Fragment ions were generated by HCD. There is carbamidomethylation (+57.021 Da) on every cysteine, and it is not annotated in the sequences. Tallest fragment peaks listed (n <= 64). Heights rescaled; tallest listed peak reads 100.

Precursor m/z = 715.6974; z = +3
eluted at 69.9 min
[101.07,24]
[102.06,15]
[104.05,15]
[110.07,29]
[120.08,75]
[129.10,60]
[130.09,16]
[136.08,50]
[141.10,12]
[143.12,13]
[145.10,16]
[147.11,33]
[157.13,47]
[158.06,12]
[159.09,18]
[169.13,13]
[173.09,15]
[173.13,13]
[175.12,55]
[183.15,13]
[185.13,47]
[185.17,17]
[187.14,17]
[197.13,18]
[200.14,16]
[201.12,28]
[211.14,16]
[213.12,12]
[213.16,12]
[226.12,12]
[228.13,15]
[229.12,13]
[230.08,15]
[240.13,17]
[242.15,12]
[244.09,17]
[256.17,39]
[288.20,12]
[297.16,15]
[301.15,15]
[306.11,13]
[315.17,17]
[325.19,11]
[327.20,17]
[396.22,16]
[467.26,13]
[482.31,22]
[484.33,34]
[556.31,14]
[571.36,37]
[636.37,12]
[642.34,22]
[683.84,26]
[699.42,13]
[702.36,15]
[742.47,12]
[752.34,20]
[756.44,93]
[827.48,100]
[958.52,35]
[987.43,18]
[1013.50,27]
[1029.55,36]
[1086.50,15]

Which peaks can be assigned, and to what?
175.12 y1 +R
288.20 y2 +L
484.33 y4 +PV
571.36 y5 +S
699.42 y6 +Q
756.44 y7 +G
827.48 y8 +A
958.52 y9 +M
1029.55 y10 +A
185.13 b2 +AL
256.17 b3 +A
327.20 b4 +A
556.31 b7 +SAA
396.22 b5-H2O
467.26 b6-H2O
157.13 a2
169.13 int PV-CO
185.17 int VL-CO
197.13 int PV
213.16 int VL
242.15 int AAV
244.09 int DAG
301.15 int AASA
101.07 imm. Q
104.05 imm. M

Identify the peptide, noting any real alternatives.
ALAASAAAVDAGM[Oxidation]AMAGQSPVLR (confidence 0.99)

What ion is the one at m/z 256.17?
m/z 256.17: b3, the first 3 residues (ALA), charge 1+.

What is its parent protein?
Polypyrimidine tract-binding protein 1 (PTBP1, P26599), residues 163 to 185.

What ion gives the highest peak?
m/z: 827.48 | Ion: y8 | Description: the last 8 residues (AGQSPVLR), charge 1+